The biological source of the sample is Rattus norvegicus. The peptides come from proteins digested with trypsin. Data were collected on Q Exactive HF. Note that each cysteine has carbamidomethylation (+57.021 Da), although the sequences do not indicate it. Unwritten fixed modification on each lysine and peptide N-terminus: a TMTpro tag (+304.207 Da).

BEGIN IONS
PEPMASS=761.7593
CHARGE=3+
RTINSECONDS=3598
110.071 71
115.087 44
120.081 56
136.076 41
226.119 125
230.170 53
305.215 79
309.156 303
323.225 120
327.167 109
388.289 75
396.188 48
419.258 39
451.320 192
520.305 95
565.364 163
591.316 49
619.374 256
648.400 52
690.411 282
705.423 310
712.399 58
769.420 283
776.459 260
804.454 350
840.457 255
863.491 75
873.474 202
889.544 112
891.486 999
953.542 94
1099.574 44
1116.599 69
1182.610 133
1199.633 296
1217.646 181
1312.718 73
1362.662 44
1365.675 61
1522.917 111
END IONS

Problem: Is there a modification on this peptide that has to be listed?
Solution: Yes, specifically oxidation on M14.

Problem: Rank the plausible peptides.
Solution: NTVANSPQTLLAGM[Oxidation]NK
Est. probability: 99%

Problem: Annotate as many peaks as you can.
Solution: y1 451.32; y2 565.36; y3 712.40; y4 769.42; y5 840.46; y6 953.54; b1 419.26; b2 520.31; b3 619.37; b4 690.41; b5 804.45; b6 891.49; b8 1116.60; b9 1217.65; y3-CH4SO 648.40; y4-CH4SO 705.42; y6-CH4SO 889.54; b6-H2O 873.47; b8-NH3 1099.57; b9-H2O 1199.63; b10-H2O 1312.72; a5 776.46; a6 863.49; internal-PQ 226.12; internal-PQT-H2O 309.16; internal-PQT 327.17; tag ion 305.22

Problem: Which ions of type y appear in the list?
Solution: y1, y2, y3, y4, y5 and y6.

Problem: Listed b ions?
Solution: b1, b2, b3, b4, b5, b6, b8 and b9.

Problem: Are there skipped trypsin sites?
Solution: No, none.